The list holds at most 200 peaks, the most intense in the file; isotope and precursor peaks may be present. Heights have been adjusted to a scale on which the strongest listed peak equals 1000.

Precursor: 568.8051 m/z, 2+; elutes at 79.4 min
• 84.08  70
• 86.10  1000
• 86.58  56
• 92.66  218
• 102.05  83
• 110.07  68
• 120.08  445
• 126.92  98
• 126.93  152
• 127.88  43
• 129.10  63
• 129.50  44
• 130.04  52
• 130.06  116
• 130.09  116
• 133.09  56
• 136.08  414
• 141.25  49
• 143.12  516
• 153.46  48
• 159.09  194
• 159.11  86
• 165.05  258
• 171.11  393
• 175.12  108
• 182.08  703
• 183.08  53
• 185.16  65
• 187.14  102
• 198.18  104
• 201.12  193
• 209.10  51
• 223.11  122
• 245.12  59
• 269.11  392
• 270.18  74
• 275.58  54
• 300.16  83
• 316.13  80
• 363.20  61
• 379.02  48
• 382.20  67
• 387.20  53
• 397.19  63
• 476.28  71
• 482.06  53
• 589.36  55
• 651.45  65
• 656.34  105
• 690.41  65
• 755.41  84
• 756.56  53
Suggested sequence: GLEWVAVISY
Assignment confidence: confident, 99%
Formula: C55H81N11O15
Error: +3.8 ppm
Intensity explained: 57%
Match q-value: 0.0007
Order taken from the database: G1-L2, W4-A6
Fragment ions:
- 182.08: y1
- 269.11: y2
- 382.20: y3
- 171.11: b2
- 300.16: b3
- 656.34: b6
- 755.41: b7
- 143.12: a2
- 201.12: IS internal
- 270.18: VAV internal
- 316.13: EW internal
- 86.10: imm. L/I
- 102.05: imm. E
- 136.08: imm. Y
- 159.09: imm. W
- 183.08: y1 isotope

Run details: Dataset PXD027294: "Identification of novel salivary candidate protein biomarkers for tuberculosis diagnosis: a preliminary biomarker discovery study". The sample originates from Homo sapiens. Conditions of this sample: material: saliva. Cleaved with trypsin. Mass spectrometer Q Exactive, fragmentation HCD.